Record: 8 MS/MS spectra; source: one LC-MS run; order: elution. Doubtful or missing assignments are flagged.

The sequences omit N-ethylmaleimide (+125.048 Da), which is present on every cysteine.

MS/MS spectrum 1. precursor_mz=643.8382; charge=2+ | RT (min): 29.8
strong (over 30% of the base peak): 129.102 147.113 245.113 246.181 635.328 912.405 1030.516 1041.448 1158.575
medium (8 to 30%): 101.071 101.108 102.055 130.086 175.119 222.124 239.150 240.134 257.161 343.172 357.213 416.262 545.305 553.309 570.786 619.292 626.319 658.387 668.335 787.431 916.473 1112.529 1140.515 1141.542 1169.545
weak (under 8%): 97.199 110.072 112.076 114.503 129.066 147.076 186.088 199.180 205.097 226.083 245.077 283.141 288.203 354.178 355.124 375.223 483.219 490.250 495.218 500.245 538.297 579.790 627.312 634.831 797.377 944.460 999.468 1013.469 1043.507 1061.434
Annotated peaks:
- y1, 175.119
- y2, 288.203
- y3, 416.262
- y4, 545.305
- y5, 658.387
- y6, 787.431
- y7, 916.473
- y8, 1030.516
- y9, 1158.575
- y9++, 579.790
- b2, 257.161
- b4, 500.245
- b8, 999.468
- y9-NH3, 1141.542
- y9-H2O++, 570.786
- b2-H2O, 239.150
- b2-NH3, 240.134
- b3-NH3, 354.178
- b4-NH3, 483.219
- a1, 101.108
- precursor-H2O++, 634.831
- precursor-NH3++, 635.328
- imm. Q, 101.071
- imm. E, 102.055
Candidate sequences:
1. KQNEELEQIR, 0.99
Elemental formula: C53H91N17O20
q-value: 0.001
Residues whose order the peaks leave open: none

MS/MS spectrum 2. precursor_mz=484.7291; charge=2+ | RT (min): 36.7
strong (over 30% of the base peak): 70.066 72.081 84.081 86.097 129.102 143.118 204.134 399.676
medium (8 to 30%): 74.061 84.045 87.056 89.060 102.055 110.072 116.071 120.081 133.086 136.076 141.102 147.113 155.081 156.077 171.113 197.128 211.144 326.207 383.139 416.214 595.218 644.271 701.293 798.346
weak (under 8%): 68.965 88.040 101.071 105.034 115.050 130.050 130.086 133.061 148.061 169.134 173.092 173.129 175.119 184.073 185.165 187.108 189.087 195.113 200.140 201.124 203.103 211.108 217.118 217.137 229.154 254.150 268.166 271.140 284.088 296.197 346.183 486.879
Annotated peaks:
- y1, 147.113
- y2, 204.134
- y4, 416.214
- y5, 644.271
- y6, 701.293
- y7, 798.346
- y7++, 399.676
- b2, 171.113
- b3, 268.166
- y1-H2O, 129.102
- y1-NH3, 130.086
- y2-NH3, 187.108
- a2, 143.118
- internal PG, 155.081
- internal VP-CO, 169.134
- internal VP, 197.128
- internal VPG, 254.150
- internal PGC, 383.139
- internal PGCPD, 595.218
- imm. P, 70.066
- imm. V, 72.081
- imm. K-NH3, 84.081
- imm. D, 88.040
Candidate sequences:
1. AVPGCPDGK, 0.99
Elemental formula: C41H65N11O14S
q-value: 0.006
Residues whose order the peaks leave open: A1-V2, P6-D7

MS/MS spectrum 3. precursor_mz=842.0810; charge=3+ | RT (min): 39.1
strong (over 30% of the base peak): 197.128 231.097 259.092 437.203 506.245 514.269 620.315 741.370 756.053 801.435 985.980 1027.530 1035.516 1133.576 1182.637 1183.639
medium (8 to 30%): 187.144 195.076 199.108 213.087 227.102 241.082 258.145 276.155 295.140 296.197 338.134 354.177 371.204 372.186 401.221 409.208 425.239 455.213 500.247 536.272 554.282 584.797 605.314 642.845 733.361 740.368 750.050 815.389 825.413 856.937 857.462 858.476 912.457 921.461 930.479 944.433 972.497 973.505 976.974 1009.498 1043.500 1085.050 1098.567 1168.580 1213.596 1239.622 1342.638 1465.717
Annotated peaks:
- y2, 276.155
- y4, 506.245
- y5, 605.314
- y7, 801.435
- y7++, 401.221
- y8, 930.479
- y9, 1027.530
- y9++, 514.269
- y10, 1098.567
- y11, 1213.596
- y12, 1342.638
- y14++, 856.937
- y15++, 921.461
- y16++, 985.980
- y17++, 1035.516
- y18++, 1085.050
- y19++, 1133.576
- y19+++, 756.053
- b2, 259.092
- b4, 455.213
- b5, 554.282
- y2-H2O, 258.145
- y16-H2O++, 976.974
- b2-H2O, 241.082
- b3-H2O, 338.134
- b4-H2O, 437.203
- b5-H2O, 536.272
- a2, 231.097
- internal PV, 197.128
- internal EP-CO, 199.108
- internal EP, 227.102
- internal PVV, 296.197
- internal EK[GG]-H2O, 354.177
- internal EK[GG], 372.186
- internal EPVV, 425.239
Candidate sequences:
1. EEPVVEEK[GG]KEDAPEPVVTEEK, 0.60
2. EEPVVEEKK[GG]EDAPEPVVTEEK, 0.40
The doubt is over which residue is modified.

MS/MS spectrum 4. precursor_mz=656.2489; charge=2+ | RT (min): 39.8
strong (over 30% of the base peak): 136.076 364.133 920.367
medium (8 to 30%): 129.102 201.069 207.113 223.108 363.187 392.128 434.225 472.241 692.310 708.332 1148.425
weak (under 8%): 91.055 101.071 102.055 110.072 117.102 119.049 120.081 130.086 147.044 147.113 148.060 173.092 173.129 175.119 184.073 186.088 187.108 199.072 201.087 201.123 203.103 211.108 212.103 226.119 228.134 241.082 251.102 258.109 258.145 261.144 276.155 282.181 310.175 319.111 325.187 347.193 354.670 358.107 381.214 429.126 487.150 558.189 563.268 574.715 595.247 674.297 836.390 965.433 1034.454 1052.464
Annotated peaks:
- y1, 147.113
- y2, 276.155
- y3, 363.187
- y4, 434.225
- y5, 563.268
- y6, 692.310
- y7, 920.367
- y8, 1148.425
- y8++, 574.715
- b2, 392.128
- y1-H2O, 129.102
- y1-NH3, 130.086
- y2-H2O, 258.145
- y6-H2O, 674.297
- a2, 364.133
- internal EA-CO, 173.092
- internal EA, 201.087
- internal CE, 358.107
- internal CEE, 487.150
- internal CEEA, 558.189
- imm. E, 102.055
- imm. Y, 136.076
Candidate sequences:
1. YCCEEASEK, 0.99
Elemental formula: C54H78N12O22S2
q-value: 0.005
Residues whose order the peaks leave open: none

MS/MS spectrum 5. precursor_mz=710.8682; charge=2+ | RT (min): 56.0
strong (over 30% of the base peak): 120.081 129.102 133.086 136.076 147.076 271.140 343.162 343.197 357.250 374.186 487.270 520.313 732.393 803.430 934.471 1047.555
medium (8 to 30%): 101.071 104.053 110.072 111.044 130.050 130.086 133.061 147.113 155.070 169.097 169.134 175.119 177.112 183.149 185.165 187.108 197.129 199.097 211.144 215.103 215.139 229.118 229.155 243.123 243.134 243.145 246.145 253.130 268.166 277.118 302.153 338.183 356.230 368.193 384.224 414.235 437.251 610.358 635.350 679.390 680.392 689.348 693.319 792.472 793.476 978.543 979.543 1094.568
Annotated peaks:
- y1, 147.113
- y3, 357.250
- y4, 520.313
- y6, 732.393
- y7, 803.430
- y8, 934.471
- y9, 1047.555
- b2, 374.186
- b3, 487.270
- b5, 689.348
- y1-H2O, 129.102
- y1-NH3, 130.086
- imm. M, 104.053
- imm. Y, 136.076
Candidate sequences:
1. MK[GG]LMAPDYPIK, 0.99
Elemental formula: C64H105N15O17S2
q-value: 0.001
Residues whose order the peaks leave open: M1-K2, P6-D7, P9-I10

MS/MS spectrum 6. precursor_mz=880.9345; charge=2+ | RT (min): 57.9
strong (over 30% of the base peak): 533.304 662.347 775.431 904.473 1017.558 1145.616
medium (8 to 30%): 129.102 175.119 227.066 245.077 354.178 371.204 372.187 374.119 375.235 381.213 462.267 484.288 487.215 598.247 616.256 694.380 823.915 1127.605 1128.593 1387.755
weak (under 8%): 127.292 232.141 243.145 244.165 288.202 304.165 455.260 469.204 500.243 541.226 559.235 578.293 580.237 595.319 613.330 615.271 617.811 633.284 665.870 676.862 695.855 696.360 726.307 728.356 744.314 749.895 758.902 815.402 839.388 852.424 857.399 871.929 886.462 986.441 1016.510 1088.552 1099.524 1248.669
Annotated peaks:
- y1, 175.119
- y2, 288.202
- y3, 375.235
- y4, 462.267
- y5, 533.304
- y6, 662.347
- y7, 775.431
- y8, 904.473
- y9, 1017.558
- y10, 1145.616
- y11, 1387.755
- y11++, 694.380
- y12++, 758.902
- b2, 245.077
- b3, 374.119
- b4, 616.256
- b5, 744.314
- b6, 857.399
- b7, 986.441
- b8, 1099.524
- y8-H2O, 886.462
- y10-H2O, 1127.605
- y10-NH3, 1128.593
- y12-H2O++, 749.895
- b2-H2O, 227.066
- b4-H2O, 598.247
- b5-H2O, 726.307
- b6-H2O, 839.388
- precursor-H2O++, 871.929
- internal EK[GG]-H2O, 354.178
- internal K[GG]Q, 371.204
- internal EK[GG], 372.187
- internal DEK[GG]-H2O, 469.204
- internal K[GG]QL, 484.288
- internal DEK[GG], 487.215
- internal EK[GG]Q, 500.243
- internal EK[GG]QL, 613.330
- internal DEK[GG]Q, 615.271
Candidate sequences:
1. [Acetyl]-SDEK[GG]QLEIEASSLR, 0.99
Elemental formula: C72H121N21O30
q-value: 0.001
Residues whose order the peaks leave open: S1-D2

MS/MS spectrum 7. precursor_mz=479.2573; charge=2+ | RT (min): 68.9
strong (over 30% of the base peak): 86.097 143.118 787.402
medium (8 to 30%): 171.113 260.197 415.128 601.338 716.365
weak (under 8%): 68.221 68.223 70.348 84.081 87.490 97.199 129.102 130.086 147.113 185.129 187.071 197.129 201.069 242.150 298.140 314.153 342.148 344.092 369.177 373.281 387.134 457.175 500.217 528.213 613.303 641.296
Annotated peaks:
- y1, 147.113
- y2, 260.197
- y3, 373.281
- y4, 601.338
- y5, 716.365
- y6, 787.402
- b2, 171.113
- b3, 242.150
- y1-H2O, 129.102
- y1-NH3, 130.086
- a2, 143.118
- internal LA, 185.129
- internal AD, 187.071
- internal CL-CO, 314.153
- internal CL, 342.148
- internal DC, 344.092
- internal ADC, 415.128
- internal DCL, 457.175
- internal LADC, 528.213
- imm. K-NH3, 84.081
- imm. L/I, 86.097
Candidate sequences:
1. GLADCLIK, 0.99
Elemental formula: C42H72N10O13S
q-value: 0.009
Residues whose order the peaks leave open: G1-L2

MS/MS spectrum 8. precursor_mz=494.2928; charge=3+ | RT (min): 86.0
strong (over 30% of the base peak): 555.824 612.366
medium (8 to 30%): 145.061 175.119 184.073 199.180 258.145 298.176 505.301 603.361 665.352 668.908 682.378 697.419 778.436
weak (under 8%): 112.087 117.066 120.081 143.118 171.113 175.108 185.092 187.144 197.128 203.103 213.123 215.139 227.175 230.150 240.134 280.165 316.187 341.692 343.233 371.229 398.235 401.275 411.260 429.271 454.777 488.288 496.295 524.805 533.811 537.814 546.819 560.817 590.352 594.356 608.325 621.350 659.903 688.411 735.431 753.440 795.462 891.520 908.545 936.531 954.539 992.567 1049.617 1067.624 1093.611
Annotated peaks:
- y1, 175.119
- y5, 682.378
- y5++, 341.692
- y6, 795.462
- y6++, 398.235
- y7, 908.545
- y7++, 454.777
- y8++, 505.301
- y9++, 555.824
- y10++, 612.366
- y11++, 668.908
- y12++, 697.419
- b2, 145.061
- b3, 258.145
- b4, 371.229
- y4-NH3, 608.325
- y5-NH3, 665.352
- y6-NH3, 778.436
- y7-NH3, 891.520
- y8-NH3, 992.567
- y8-H2O++, 496.295
- y9-NH3, 1093.611
- y9-H2O++, 546.819
- y10-H2O++, 603.361
- y11-H2O++, 659.903
- y12-H2O++, 688.411
- b3-H2O, 240.134
- a2, 117.066
- a3, 230.150
- a4, 343.233
- precursor-H2O+++, 488.288
- internal GL-CO, 143.118
- internal GL, 171.113
- internal TT-CO, 175.108
- internal TT-H2O, 185.092
- internal LT-CO, 187.144
- internal LT-H2O, 197.128
- internal LL-CO, 199.180
- internal TT, 203.103
- internal LT, 215.139
- internal LL, 227.175
- internal LTT-H2O, 298.176
- internal LTT, 316.187
- internal LLTT, 429.271
- imm. R-NH3, 112.087
- imm. F, 120.081
Candidate sequences:
1. SGLLTTILGFFRR, 0.99
Elemental formula: C69H113N19O17
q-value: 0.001
Residues whose order the peaks leave open: G9-R12

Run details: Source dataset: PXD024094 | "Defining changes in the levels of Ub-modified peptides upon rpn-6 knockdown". The biological source of the sample is Caenorhabditis elegans. Worms lysed in urea, trypsin digested, diGly (K-ε-GG) antibody enrichment of Ub-peptides, C18 StageTip cleanup, label-free LC-MS/MS on Q Exactive Plus. Experimental condition: material: whole worms; genotype: wild type; time: day 5 of adulthood; extract: diGly (K-ε-GG) peptide enrichment; treatment: vector RNAi (control). Proteins were subjected to digestion with trypsin. Method used for fragmentation: HCD.